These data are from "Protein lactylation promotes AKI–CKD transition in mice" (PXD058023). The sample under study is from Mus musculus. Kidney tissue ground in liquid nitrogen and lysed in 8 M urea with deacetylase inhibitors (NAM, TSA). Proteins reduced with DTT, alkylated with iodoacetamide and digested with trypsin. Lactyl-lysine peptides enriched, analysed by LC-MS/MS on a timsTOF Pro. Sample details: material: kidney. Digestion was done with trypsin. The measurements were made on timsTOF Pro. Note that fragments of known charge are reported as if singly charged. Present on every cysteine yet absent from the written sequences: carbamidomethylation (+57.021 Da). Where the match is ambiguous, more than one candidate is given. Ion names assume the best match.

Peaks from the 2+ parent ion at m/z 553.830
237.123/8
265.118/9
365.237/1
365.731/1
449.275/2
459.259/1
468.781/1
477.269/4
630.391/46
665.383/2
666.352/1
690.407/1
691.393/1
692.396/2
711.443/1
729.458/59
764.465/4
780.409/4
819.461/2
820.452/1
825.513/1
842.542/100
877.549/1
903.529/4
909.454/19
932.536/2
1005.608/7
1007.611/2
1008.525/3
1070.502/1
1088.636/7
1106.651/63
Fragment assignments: 630.391 (y4), 729.458 (y5 +V), 365.237 (y5^2), 842.542 (y6 +L), 1005.608 (y7 +Y), 265.118 (b2 +TY), 477.269 (b4 +LV), 691.393 (b5 +K(+86.04)), 819.461 (b6 +Q), 932.536 (b7 +I), 825.513 (y6-NH3), 459.259 (b4-H2O), 237.123 (a2), 449.275 (a4), 1106.651 (prec)
Plausible peptides:
1. TYLVK(+86.04)QIR 0.90
PTMs: hydroxyisobutyrylation on K5; Chemical formula: C51H87N13O14; Intensity explained: 85%; Cleavages seen: 7 of 7; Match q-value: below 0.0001; Species: Mus musculus